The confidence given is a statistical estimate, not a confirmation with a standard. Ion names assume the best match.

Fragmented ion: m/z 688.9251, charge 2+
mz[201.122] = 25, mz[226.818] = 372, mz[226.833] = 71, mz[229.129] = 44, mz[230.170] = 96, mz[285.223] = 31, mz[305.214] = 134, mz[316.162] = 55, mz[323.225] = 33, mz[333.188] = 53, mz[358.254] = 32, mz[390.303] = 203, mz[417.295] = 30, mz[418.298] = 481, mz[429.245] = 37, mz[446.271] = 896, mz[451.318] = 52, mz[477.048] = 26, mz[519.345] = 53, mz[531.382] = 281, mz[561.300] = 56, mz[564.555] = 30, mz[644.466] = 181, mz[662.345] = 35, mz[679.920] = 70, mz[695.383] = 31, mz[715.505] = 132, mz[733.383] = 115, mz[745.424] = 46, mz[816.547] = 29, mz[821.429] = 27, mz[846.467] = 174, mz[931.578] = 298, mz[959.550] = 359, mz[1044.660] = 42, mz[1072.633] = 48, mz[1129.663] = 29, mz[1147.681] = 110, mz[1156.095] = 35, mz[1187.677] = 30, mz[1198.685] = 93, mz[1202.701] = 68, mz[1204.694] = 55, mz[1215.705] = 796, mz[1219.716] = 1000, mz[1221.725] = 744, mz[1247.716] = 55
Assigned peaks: 333.19 -> y3+; 446.27 -> y4+; 561.30 -> y5+; 662.35 -> y6+; 733.38 -> y7+; 846.47 -> y8+; 959.55 -> y9+; 418.30 -> b1+; 531.38 -> b2+; 644.47 -> b3+; 715.51 -> b4+; 816.55 -> b5+; 931.58 -> b6+; 1044.66 -> b7+; 229.13 -> y2-NH3+; 316.16 -> y3-NH3+; 429.25 -> y4-NH3+; 390.30 -> a1+; 679.92 -> p-H2O++; 201.12 -> int LS; 305.21 -> intact tag
Possible sequences:
* (tmtpro)-ILIATDLSAR: high, 99%
PTMs: a TMTpro tag on the N-terminus; Error: -0.2 ppm; Share of listed intensity explained: 48%; Protein: Putative ATP-dependent RNA helicase (rhlE, Q6MQX8); Species: Bdellovibrio bacteriovorus; Residues the ladder does not order: S8-R10

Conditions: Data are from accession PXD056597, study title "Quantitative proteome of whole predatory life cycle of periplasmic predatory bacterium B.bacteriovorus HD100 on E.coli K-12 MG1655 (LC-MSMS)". Source species: Bdellovibrio bacteriovorus HD100. Recorded for this sample: strain: HD100 and K-12 MG1655; material: cell pellet; genotype: wild type; medium: Ca/HEPES buffer. Cleaved with trypsin. Run on Orbitrap Fusion Lumos.